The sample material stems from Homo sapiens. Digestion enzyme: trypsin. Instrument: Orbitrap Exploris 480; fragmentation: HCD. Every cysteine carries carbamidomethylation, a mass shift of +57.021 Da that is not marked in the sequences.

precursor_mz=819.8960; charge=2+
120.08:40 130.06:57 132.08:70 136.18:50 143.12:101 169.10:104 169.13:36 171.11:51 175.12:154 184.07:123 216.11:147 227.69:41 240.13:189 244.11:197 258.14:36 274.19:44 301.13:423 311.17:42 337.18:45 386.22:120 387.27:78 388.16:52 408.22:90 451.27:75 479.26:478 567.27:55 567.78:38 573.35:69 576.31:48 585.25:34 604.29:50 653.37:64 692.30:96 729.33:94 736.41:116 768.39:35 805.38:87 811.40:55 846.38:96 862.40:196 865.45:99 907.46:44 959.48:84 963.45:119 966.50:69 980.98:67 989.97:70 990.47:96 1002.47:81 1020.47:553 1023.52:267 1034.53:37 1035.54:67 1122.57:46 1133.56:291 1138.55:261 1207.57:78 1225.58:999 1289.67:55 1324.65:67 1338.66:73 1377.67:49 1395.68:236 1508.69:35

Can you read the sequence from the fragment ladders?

The precursor ion (m/z 819.8960, charge 2+) has a neutral mass of 1637.777 Da.

y ions read from the C-terminal end; the starting point is water plus a proton (19.018):
y1 175.12: +156.10 = R
y2 274.19: +99.07 = V
y3 387.27: +113.08 = L/I
y4 573.35: +186.08 = W
y5 736.41: +163.06 = Y
y6 865.45: +129.04 = E
y7 966.50: +101.05 = T
y8 1023.52: +57.02 = G
y9 1138.55: +115.03 = D
y10 1225.58: +87.03 = S
y11 1338.66: +113.08 = L/I
y12 1395.68: +57.02 = G
Subtracting the last y ion from MH+: 243.10 = perhaps D + K, or D + Q, or E + N, or G + W (order unknown)

b-ion ladder, read starting at the N-terminus, from a single proton (1.007):
b2 244.11: +243.10 = perhaps D + K, or D + Q, or E + N, or G + W (order unknown)
b3 301.13: +57.02 = G

These singly charged ions give only part of the sequence: {243.10}GLSDGTEYWLVR. L is written for L/I.

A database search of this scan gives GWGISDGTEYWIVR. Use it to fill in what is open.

GW weighs 243.101, for the gap of 243.10.
Peptide mass: 1637.784 Da (calculated).

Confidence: firm
Fragment ions: 143.12: internal GI-CO | 171.11: internal GI | 175.12: y1 | 216.11: a2 | 240.13: internal GIS-H2O | 244.11: b2 | 258.14: internal GIS | 274.19: y2 | 301.13: b3 | 387.27: y3 | 573.35: y4 | 604.29: y10-H2O++ | 736.41: y5 | 865.45: y6 | 966.50: y7 | 1023.52: y8 | 1138.55: y9 | 1207.57: y10-H2O | 1225.58: y10 | 1338.66: y11 | 1377.67: y12-H2O | 1395.68: y12